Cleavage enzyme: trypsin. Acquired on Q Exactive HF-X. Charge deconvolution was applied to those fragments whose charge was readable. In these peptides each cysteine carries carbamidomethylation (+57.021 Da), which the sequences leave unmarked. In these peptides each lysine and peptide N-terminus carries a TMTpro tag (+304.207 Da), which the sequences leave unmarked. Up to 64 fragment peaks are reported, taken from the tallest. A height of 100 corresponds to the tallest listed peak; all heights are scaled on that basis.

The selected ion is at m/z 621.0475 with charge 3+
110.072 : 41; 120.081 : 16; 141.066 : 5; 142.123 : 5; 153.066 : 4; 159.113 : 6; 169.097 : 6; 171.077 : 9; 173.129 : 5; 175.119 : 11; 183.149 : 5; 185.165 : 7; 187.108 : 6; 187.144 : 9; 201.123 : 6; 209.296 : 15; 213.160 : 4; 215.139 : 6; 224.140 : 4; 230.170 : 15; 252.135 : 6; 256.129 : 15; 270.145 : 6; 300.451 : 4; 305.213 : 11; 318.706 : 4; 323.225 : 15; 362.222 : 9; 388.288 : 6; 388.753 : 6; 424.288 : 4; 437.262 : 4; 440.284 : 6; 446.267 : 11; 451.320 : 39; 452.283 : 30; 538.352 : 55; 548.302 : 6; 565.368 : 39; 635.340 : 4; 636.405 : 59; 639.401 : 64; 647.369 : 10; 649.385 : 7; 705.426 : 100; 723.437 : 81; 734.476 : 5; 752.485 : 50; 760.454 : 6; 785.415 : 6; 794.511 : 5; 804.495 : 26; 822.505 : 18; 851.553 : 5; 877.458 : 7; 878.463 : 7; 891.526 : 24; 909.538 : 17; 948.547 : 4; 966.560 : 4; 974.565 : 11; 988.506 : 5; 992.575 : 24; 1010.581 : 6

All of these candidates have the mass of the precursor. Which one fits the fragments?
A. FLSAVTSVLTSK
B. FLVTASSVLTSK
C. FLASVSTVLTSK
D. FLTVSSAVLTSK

Answer: C

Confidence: 99%
Peak identities: [(120.081, "imm F"), (159.113, "int(SV-CO)"), (169.097, "int(SV-H2O)"), (173.129, "int(TV-CO)"), (185.165, "int(VL-CO)"), (187.108, "int(SV)"), (187.144, "int(LT-CO)"), (201.123, "int(TV)"), (213.160, "int(VL)"), (215.139, "int(LT)"), (305.213, "tag ion"), (424.288, "a1"), (451.320, "y1"), (452.283, "b1"), (538.352, "y2"), (565.368, "b2"), (636.405, "b3"), (639.401, "y3"), (705.426, "y11^2"), (723.437, "b4"), (734.476, "y4-H2O"), (752.485, "y4"), (794.511, "a5"), (804.495, "b5-H2O"), (822.505, "b5"), (851.553, "y5"), (891.526, "b6-H2O"), (909.538, "b6"), (992.575, "b7-H2O"), (1010.581, "b7")]